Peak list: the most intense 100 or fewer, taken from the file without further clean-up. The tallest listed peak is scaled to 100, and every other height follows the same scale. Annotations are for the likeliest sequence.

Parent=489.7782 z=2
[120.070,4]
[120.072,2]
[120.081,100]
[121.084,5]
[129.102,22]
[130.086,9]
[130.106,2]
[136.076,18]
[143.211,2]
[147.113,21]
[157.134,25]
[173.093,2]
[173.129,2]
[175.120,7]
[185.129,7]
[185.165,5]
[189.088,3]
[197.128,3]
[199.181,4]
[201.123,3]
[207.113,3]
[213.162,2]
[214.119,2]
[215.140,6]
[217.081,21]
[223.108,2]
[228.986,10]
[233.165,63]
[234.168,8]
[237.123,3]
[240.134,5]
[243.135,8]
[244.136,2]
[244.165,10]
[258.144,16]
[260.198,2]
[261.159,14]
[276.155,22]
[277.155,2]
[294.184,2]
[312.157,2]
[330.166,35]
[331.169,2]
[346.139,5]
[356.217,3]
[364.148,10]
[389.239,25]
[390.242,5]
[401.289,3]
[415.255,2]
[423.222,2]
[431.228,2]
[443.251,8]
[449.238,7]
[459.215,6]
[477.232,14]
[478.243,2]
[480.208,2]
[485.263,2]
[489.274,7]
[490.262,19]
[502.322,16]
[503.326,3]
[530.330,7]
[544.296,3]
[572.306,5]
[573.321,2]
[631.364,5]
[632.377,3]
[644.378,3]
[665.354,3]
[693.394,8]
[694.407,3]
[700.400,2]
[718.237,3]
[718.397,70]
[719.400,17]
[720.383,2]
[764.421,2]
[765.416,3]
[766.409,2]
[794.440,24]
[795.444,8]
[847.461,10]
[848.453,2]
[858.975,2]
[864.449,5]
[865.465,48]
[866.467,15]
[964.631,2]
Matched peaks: 147.113 -> y(1), 276.155 -> y(2), 389.239 -> y(3), 502.322 -> y(4), 865.465 -> y(7), 201.123 -> b(2), 330.166 -> b(3), 477.232 -> b(4), 129.102 -> y(1)-H2O, 130.086 -> y(1)-NH3, 258.144 -> y(2)-H2O, 847.461 -> y(7)-H2O, 312.157 -> b(3)-H2O, 572.306 -> b(5)-H2O, 173.129 -> a(2), 449.238 -> a(4), 189.088 -> int(SE-CO), 215.140 -> int(IE-CO), 217.081 -> int(SE), 233.165 -> int(FL-CO), 243.135 -> int(IE), 261.159 -> int(FL), 346.139 -> int(SEF-H2O), 356.217 -> int(LIE), 364.148 -> int(SEF), 120.081 -> imm(F), 121.084 -> imm(F) iso1, 130.106 -> y(1)-H2O iso1, 234.168 -> int(FL-CO) iso1, 244.136 -> int(IE) iso1, 331.169 -> b(3) iso1, 390.242 -> y(3) iso1, 503.326 -> y(4) iso1, 866.467 -> y(7) iso1
Best hit: LSEFLIEK (99%)
Modified residues: none
Calculated mass: 977.5433 Da
Bonds covered: 7 of 7
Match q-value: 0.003

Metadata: The peptides come from proteins digested with trypsin. MS instrument: Orbitrap Exploris 480 | fragmentation: HCD.